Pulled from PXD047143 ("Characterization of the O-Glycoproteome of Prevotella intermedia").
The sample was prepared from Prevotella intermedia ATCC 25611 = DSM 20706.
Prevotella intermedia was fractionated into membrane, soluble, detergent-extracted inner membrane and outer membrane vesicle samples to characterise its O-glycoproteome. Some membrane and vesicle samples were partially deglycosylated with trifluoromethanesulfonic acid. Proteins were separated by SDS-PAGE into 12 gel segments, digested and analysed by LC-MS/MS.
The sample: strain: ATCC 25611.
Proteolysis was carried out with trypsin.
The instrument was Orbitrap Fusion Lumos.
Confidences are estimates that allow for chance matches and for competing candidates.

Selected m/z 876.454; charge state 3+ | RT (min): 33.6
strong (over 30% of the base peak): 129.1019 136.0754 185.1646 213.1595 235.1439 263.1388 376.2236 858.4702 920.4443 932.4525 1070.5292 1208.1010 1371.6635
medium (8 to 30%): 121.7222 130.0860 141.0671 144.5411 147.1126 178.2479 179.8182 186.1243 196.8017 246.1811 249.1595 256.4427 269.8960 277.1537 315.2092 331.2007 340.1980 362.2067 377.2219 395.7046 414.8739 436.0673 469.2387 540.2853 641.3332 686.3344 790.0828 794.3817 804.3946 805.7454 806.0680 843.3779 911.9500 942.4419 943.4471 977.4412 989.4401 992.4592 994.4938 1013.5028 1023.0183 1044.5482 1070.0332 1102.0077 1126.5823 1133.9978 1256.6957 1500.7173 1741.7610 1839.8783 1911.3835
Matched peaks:
- 147.1126: y1
- 246.1811: y2
- 377.2219: y3
- 540.2853: y4
- 641.3332: y5
- 804.3946: y6
- 932.4525: y7
- 1371.6635: y11
- 686.3344: y11^2
- 1500.7173: y12
- 1839.8783: y15
- 920.4443: y15^2
- 1070.0332: y18^2
- 1126.5823: y19^2
- 1208.1010: y20^2
- 213.1595: b2
- 376.2236: b3
- 1256.6957: b11
- 1044.5482: b18^2
- 129.1019: y1-H2O
- 130.0860: y1-NH3
- 1013.5028: y8-H2O
- 911.9500: y15-NH3^2
- 185.1646: a2
- 186.1243: internal GK
- 235.1439: internal VY-CO
- 249.1595: internal YL-CO
- 263.1388: internal VY
- 277.1537: internal YL
- 340.1980: internal KPN
- 469.2387: internal PNKE
- 136.0754: imm. Y
- 1070.5292: y18^2+i
Peptide candidates:
1) IVYLNGKPNKEPENVQYTYMVK: near certain, 99%
Matched intensity: 68% | Observed mass: 2626.340 Da